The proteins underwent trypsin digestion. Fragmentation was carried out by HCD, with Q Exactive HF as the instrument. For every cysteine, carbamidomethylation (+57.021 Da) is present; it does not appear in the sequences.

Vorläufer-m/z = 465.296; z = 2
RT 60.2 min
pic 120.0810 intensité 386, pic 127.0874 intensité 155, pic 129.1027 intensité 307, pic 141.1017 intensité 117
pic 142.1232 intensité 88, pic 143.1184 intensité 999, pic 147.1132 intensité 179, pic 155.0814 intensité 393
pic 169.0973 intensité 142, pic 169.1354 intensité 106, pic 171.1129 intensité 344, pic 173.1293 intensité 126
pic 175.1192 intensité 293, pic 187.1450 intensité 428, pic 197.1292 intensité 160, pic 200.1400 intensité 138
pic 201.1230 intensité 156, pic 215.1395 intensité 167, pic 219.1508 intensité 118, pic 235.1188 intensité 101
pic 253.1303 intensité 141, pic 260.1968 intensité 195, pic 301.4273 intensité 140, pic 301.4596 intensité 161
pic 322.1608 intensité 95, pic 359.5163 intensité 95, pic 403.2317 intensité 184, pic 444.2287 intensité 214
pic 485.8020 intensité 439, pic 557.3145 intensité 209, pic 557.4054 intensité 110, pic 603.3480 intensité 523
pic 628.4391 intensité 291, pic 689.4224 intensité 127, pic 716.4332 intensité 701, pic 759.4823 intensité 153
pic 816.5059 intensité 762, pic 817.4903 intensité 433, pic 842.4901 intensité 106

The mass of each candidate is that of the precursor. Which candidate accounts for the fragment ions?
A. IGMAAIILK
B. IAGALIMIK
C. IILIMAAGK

Candidate A: IGMAAIILK.

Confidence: 99%
Matched peaks:
a2: 143.1184
y8: 816.5059
b2: 171.1129
y1-H2O: 129.1027
y6: 628.4391
b5: 444.2287
b6: 557.3145
y2: 260.1968
y1: 147.1132
y7: 759.4823
y5: 557.4054